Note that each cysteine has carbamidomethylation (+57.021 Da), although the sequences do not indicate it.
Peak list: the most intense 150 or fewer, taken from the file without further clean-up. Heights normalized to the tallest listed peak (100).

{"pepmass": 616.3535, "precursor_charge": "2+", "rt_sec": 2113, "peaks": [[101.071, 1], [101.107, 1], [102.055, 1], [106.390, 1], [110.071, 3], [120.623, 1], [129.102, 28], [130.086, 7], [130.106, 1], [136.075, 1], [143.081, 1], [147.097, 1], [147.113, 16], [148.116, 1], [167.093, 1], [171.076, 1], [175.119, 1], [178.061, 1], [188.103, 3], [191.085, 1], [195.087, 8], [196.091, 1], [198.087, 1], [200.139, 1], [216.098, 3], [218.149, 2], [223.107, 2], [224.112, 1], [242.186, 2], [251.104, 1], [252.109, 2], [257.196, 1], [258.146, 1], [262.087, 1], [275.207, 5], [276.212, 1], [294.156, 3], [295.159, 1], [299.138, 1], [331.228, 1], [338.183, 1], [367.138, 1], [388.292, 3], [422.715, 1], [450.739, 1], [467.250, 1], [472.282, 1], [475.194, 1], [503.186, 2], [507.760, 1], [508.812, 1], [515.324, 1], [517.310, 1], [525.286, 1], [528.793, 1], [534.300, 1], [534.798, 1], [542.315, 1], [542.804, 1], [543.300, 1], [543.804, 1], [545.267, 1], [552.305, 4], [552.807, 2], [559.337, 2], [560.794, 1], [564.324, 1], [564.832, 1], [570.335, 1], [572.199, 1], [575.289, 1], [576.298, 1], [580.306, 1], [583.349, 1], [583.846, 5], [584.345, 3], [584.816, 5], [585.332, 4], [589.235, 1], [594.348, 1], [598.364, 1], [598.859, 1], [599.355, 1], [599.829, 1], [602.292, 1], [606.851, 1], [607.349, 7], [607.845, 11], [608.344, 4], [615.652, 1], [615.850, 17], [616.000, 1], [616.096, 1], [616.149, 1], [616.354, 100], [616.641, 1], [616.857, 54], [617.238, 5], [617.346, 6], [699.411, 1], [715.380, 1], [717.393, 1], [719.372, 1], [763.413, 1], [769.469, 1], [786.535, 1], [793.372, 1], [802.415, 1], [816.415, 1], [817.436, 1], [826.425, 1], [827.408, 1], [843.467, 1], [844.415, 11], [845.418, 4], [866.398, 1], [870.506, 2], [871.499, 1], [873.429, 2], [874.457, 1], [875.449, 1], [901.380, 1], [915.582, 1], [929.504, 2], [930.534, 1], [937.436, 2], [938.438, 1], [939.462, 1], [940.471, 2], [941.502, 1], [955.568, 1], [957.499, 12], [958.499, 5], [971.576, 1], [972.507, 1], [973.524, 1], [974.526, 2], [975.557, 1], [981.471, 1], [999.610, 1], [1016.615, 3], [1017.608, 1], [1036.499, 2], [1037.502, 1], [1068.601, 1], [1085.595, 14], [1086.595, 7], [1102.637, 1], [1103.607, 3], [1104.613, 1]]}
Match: NTTERLELKK
How sure: 0.99
Mass error: -0.6 ppm | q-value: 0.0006 | Measured neutral mass: 1230.692 Da
Assigned peaks: 147.113 -> y1; 275.207 -> y2; 388.292 -> y3; 1016.615 -> y8; 508.812 -> y8(2+); 559.337 -> y9(2+); 216.098 -> b2; 602.292 -> b5; 715.380 -> b6; 844.415 -> b7; 422.715 -> b7(2+); 957.499 -> b8; 1085.595 -> b9; 543.300 -> b9(2+); 129.102 -> y1-H2O; 130.086 -> y1-NH3; 257.196 -> y2-H2O; 198.087 -> b2-H2O; 299.138 -> b3-H2O; 940.471 -> b8-NH3; 534.300 -> b9-H2O(2+); 188.103 -> a2; 816.415 -> a7; 929.504 -> a8; 607.349 -> precursor-H2O(2+); 607.845 -> precursor-NH3(2+); 616.354 -> precursor(2+); 242.186 -> int LK; 101.107 -> imm. K; 102.055 -> imm. E; 130.106 -> y1-H2O M+1; 148.116 -> y1 M+1; 276.212 -> y2 M+1; 534.798 -> b9-H2O(2+) M+1; 543.804 -> b9(2+) M+1; 608.344 -> precursor-NH3(2+) M+1; 616.857 -> precursor(2+) M+1; 845.418 -> b7 M+1; 958.499 -> b8 M+1; 1086.595 -> b9 M+1

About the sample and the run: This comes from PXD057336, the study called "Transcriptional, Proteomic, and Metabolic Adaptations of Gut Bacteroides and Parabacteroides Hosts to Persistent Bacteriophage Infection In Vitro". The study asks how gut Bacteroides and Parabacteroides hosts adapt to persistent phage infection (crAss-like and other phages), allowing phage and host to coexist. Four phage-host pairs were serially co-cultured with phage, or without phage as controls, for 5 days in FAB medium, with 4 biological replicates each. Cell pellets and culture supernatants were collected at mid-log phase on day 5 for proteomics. Digest: trypsin. The instrument was Orbitrap Exploris 480, and the fragmentation method was HCD.